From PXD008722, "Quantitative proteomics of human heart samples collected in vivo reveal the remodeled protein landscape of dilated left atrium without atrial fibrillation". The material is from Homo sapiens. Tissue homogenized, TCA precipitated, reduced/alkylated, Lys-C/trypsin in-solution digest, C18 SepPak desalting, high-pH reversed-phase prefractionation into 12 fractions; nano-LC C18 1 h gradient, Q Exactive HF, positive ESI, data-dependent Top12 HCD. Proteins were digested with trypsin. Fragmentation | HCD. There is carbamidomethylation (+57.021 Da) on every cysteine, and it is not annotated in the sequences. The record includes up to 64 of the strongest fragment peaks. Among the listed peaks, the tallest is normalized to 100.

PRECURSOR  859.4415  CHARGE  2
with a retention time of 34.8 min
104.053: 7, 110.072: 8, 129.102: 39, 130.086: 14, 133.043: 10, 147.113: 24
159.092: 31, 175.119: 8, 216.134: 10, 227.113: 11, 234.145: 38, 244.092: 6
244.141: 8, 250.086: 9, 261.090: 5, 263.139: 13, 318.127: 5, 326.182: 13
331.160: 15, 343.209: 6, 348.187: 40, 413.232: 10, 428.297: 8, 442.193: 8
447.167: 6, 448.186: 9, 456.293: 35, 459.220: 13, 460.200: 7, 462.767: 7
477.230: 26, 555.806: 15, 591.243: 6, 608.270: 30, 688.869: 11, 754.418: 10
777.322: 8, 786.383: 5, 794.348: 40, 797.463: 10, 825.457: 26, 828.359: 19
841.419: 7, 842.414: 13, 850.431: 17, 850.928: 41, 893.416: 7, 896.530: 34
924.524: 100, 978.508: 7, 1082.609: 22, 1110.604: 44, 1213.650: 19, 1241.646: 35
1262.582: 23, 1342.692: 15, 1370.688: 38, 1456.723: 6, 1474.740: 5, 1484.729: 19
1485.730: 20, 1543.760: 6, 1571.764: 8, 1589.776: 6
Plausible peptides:
* SRVLPSNAVWMENSK (prob. 99%)
Precursor error: +3.9 ppm
Share of listed intensity explained: 89%
Protein: Acyl-coenzyme A thioesterase 9, mitochondrial (ACOT9, Q9Y305)
Protein positions: 278-292
Taxon: Homo sapiens
Matched peaks: immonium M = 104.05, y1-H2O = 129.10, y1-NH3 = 130.09, y1 = 147.11, immonium W = 159.09, y2-H2O = 216.13, b2-NH3 = 227.11, y2 = 234.15, internal EN = 244.09, b2 = 244.14, internal ME = 261.09, internal WM = 318.13, b3-NH3 = 326.18, y3-NH3 = 331.16, b3 = 343.21, y3 = 348.19, b8^2 = 413.23, a4 = 428.30, internal WME = 447.17, b4 = 456.29, y4-H2O = 459.22, y4-NH3 = 460.20, b9^2 = 462.77, y4 = 477.23, b10^2 = 555.81, y5-NH3 = 591.24, y5 = 608.27, b7 = 754.42, y6-NH3 = 777.32, b14^2 = 786.38, y6 = 794.35, a8 = 797.46, b8 = 825.46, precursor-H2O^2 = 850.43, precursor-NH3^2 = 850.93, y7 = 893.42, a9 = 896.53, b9 = 924.52, a10 = 1082.61, b10 = 1110.60, a11 = 1213.65, b11 = 1241.65, y11 = 1262.58, a12 = 1342.69, b12 = 1370.69, y13-H2O = 1456.72, y13 = 1474.74, b13 = 1484.73, b13 M+1 = 1485.73, a14 = 1543.76, b14 = 1571.76